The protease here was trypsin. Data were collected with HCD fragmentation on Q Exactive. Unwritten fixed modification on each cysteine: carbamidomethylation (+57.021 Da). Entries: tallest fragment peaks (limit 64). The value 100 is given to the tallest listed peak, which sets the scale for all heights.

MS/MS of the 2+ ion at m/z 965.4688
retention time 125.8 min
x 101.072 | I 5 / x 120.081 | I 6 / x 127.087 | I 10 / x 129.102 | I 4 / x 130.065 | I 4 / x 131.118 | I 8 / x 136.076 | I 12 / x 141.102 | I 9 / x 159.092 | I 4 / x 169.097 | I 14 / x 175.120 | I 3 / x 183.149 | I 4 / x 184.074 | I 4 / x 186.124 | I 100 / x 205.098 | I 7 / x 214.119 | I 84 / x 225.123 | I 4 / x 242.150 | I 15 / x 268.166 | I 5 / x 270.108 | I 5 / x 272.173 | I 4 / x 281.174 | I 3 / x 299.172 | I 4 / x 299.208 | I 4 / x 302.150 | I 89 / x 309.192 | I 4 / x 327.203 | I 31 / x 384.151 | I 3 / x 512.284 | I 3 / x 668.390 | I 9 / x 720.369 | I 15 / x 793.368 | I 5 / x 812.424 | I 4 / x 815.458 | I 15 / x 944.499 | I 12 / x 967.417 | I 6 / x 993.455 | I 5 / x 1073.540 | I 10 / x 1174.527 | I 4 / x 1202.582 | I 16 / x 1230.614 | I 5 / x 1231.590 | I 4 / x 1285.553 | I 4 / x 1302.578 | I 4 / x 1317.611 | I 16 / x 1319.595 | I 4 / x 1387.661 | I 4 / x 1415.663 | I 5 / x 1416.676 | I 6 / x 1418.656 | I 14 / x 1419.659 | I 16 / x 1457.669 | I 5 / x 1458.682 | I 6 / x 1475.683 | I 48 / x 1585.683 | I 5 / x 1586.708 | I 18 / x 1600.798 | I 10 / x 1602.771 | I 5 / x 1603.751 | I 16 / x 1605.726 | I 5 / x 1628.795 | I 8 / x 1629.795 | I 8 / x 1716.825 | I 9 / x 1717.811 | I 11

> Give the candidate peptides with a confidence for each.
NVLQGTDEEEFRPIPW (99%)

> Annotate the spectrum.
Q immonium 101.072; F immonium 120.081; W immonium 159.092; a2 186.124; y1 205.098; b2 214.119; int LQ 242.150; int LQG 299.172; a3 299.208; y2 302.150; b3-H2O 309.192; b3 327.203; b5 512.284; y5 668.390; y13-H2O²⁺ 793.368; y6 815.458; y7 944.499; y8 1073.540; y9 1202.582; y10 1317.611; b12 1418.656; b12 isotope 1419.659; y12-H2O 1457.669; y12-H2O isotope 1458.682; y12 1475.683; y13-NH3 1586.708; a14 1600.798; y13 1603.751; b14 1628.795; b14 isotope 1629.795; y14 1716.825

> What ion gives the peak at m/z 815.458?
m/z 815.458 corresponds to y6, i.e. the last 6 residues (FRPIPW), charge 1+.

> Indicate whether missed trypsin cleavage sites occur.
No site was missed.

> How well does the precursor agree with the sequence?
Calc. m/z 965.4707, error -2.0 ppm.

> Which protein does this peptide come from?
Chlorophyll a-b binding protein, chloroplastic (D9Q98_008432, A0A9D4TGL7), residues 230 to 245.